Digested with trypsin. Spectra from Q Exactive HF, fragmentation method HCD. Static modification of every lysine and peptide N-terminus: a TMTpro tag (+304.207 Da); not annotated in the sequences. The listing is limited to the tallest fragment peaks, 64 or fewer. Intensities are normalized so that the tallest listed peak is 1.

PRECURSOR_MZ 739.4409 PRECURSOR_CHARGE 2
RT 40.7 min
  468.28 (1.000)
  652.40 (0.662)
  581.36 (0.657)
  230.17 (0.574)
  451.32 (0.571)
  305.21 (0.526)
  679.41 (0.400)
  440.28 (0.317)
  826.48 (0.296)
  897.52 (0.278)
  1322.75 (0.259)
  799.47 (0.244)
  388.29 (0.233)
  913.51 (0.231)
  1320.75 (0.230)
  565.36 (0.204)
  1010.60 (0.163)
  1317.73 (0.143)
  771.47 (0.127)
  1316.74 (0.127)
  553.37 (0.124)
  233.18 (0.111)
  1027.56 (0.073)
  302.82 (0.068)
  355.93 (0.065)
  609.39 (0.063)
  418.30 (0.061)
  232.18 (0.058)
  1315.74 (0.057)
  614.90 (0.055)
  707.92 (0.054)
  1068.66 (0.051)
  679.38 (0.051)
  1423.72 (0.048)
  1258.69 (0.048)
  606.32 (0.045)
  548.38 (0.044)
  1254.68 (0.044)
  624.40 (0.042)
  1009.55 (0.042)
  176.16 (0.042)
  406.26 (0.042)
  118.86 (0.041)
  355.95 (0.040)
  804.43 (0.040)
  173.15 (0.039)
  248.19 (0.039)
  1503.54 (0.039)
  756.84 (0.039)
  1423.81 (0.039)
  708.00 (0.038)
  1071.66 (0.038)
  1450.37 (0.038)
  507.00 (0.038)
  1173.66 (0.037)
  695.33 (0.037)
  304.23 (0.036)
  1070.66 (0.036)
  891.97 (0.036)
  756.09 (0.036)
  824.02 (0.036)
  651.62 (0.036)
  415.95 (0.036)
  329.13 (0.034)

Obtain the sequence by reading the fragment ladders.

The 2+ precursor at m/z 739.4409 corresponds to a neutral mass of 1476.867 Da.

Stepping through the y ions from the C-terminus, beginning from water plus a proton (19.018):
y1 451.32: +432.30 = K(+304.21)
y2 565.36: +114.04 = N
y3 679.41: +114.05 = N
y4 826.48: +147.07 = F
y5 897.52: +71.04 = A
y6 1010.60: +113.08 = L/I
The last y ion falls 467.27 short of MH+, which corresponds to Y with the terminal +304.21

Beginning at a proton (1.007), read the b ions from the N-terminus:
b1 468.28: +467.27 = Y with the terminal +304.21
b2 581.36: +113.08 = L/I
b3 652.40: +71.04 = A
b4 799.47: +147.07 = F
b5 913.51: +114.04 = N
b6 1027.56: +114.05 = N
Last b ion to whole peptide (MH+, less water): 432.30 = K(+304.21)

The match is the peptide YLAFNNK. Its calculated mass is 1476.859 Da. Telling L from I takes more than these masses.

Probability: 99%
Annotated peaks: intact tag (305.21), a1 (440.28), y1 (451.32), b1 (468.28), a2 (553.37), y2 (565.36), b2 (581.36), a3 (624.40), b3 (652.40), y3 (679.41), a4 (771.47), b4 (799.47), y4 (826.48), y5 (897.52), b5 (913.51), b6-H2O (1009.55), y6 (1010.60), b6 (1027.56)